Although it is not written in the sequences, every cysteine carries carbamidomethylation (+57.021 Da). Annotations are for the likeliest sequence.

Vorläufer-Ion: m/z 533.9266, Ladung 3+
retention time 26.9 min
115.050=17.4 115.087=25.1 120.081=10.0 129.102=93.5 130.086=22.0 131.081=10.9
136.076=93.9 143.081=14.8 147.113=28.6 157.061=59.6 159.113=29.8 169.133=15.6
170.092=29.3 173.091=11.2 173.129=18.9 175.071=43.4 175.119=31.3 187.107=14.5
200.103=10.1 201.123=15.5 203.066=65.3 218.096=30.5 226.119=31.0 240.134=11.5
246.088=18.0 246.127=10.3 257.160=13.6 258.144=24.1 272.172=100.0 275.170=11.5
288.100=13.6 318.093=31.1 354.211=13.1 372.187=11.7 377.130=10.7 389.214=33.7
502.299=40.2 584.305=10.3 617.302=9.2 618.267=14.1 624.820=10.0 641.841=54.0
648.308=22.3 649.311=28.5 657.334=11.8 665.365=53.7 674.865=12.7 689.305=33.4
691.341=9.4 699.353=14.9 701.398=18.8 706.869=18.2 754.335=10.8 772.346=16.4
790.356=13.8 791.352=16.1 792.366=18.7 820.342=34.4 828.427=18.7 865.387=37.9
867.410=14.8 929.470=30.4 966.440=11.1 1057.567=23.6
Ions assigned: {"147.113": "y1", "275.170": "y2", "389.214": "y3", "502.299": "y4", "665.365": "y5", "828.427": "y6", "929.470": "y7", "1057.567": "y8", "641.841": "y10^2+", "699.353": "y11^2+", "203.066": "b2", "318.093": "b3", "772.346": "b7", "129.102": "y1-H2O", "130.086": "y1-NH3", "257.160": "y2-H2O", "258.144": "y2-NH3", "372.187": "y3-NH3", "584.305": "y9-H2O^2+", "754.335": "b7-H2O", "175.071": "a2", "354.211": "int(PQK)", "136.076": "imm(Y)"}
Interpretation: SDDPQKTYYLNQK
Confidence in the match: 0.99
PTMs: none
Chemical formula: C70H106N18O25
Theoretical neutral mass: 1598.7577 Da
Bond coverage: 10 of 12
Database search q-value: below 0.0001
Taxon: Nasonia vitripennis
Observed mass: 1598.758 Da

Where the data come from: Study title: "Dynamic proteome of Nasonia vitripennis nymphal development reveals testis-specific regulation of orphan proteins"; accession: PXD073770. Source organism: Nasonia vitripennis. Digest: trypsin. Acquired on Q Exactive HF.